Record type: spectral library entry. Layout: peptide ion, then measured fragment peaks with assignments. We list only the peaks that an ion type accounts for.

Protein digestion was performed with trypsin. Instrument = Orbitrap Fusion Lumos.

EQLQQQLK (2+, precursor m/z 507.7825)
757.455(100) <y6>
240.097(79) <b2-H2O>
627.346(59) <y5-NH3>
644.371(57) <y5>
516.313(39) <y4>
499.287(37) <y4-NH3>
353.181(33) <b3-H2O>
147.113(32) <y1>
258.107(26) <b2>
260.196(21) <y2>
242.149(20) <int. QL>
371.230(18) <y3-NH3>
388.255(17) <y3>
257.124(16) <int. QQ>
481.237(15) <b4-H2O>
130.086(14) <y1-NH3>
102.055(12) <a1>
129.102(12) <y1-H2O>
740.428(12) <y6-NH3>
101.071(10) <imm(Q)>
868.484(9) <y7-NH3>
241.078(8) <b2-NH3>
370.246(8) <y3-H2O>
Confidence in the match: 0.99

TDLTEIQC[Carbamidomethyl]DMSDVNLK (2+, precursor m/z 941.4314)
1081.465(100) <y9>
1192.495(87) <y10-NH3>
217.081(84) <b2>
413.201(79) <b4-H2O>
1209.514(74) <y10>
374.239(71) <y3>
542.245(65) <b5-H2O>
231.097(59) <int. TE>
330.164(57) <b3>
1322.609(57) <y11>
473.306(57) <y4>
675.366(54) <y6>
921.435(51) <y8>
560.254(45) <b5>
806.407(45) <y7>
344.181(39) <int. LTE>
215.139(37) <int. LT>
431.212(36) <b4>
312.155(35) <b3-H2O>
197.128(33) <int. LT-H2O>
326.170(31) <int. LTE-H2O>
1451.654(28) <y12>
588.334(27) <y5>
147.112(26) <y1>
213.086(24) <int. TE-H2O>
260.196(24) <y2>
357.213(22) <y3-NH3>
1191.511(19) <y10-H2O>
203.102(16) <int. TE-CO>
1064.441(16) <y9-NH3>
Confidence in the match: 0.99

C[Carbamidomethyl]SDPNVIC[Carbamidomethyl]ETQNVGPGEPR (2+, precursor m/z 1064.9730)
612.310(100) <y6>
1456.674(93) <y13>
272.171(84) <y2>
1344.594(71) <y12 13C>
1343.602(66) <y12>
212.103(51) <int. PN>
311.172(49) <int. PNV>
555.288(31) <y5>
1183.559(30) <y11>
363.098(29) <b3>
1054.521(29) <y10>
673.264(21) <b6>
345.086(20) <b3-H2O>
711.377(18) <y7>
825.433(16) <y8>
133.043(15) <a1>
786.338(14) <b7>
656.237(14) <b6-NH3>
595.283(13) <y6-NH3>
574.194(12) <b5>
936.466(11) <y9-NH3>
255.145(11) <y2-NH3>
1326.553(11) <y12-NH3>
Confidence in the match: 0.99

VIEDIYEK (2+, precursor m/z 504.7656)
796.370(100) <y6>
185.164(91) <a2>
909.453(33) <y7>
439.217(32) <y3>
358.160(24) <int. IED>
552.302(21) <y4>
667.329(21) <y5>
213.159(19) <b2>
276.154(17) <y2>
778.360(16) <y6-H2O>
147.112(12) <y1>
258.143(12) <y2-H2O>
136.075(11) <imm(Y)>
245.076(9) <int. ED>
293.112(7) <int. YE>
129.102(6) <y1-H2O>
521.223(5) <int. EDIY>
130.086(4) <y1-NH3>
Confidence in the match: 0.99

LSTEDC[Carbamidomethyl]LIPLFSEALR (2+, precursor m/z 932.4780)
1045.601(100) <y9>
1318.715(40) <y11>
1433.742(40) <y12>
1158.684(39) <y10>
175.119(24) <y1>
915.500(22) <y8-NH3>
722.381(21) <y6>
389.149(17) <int. DC[Carbamidomethyl]L>
575.315(17) <y5>
346.123(15) <int. TED>
359.242(15) <y3>
645.322(12) <int. PLFSEA>
276.065(12) <int. DC[Carbamidomethyl]>
274.123(12) <int. C[Carbamidomethyl]L>
284.160(12) <b3-H2O>
433.156(11) <int. STED>
706.266(10) <b6>
387.098(10) <int. EDC[Carbamidomethyl]-H2O>
835.468(10) <y7>
211.144(10) <int. IP>
387.207(10) <int. C[Carbamidomethyl]LI>
405.108(10) <int. EDC[Carbamidomethyl]>
914.512(9) <y8-H2O>
246.126(9) <int. C[Carbamidomethyl]L-CO>
231.099(8) <int. TE>
183.112(8) <b2-H2O>
801.348(7) <b7-H2O>
328.114(7) <int. TED-H2O>
688.263(7) <b6-H2O>
201.123(7) <b2>
173.128(7) <a2>
546.243(6) <b5>
Confidence in the match: 0.99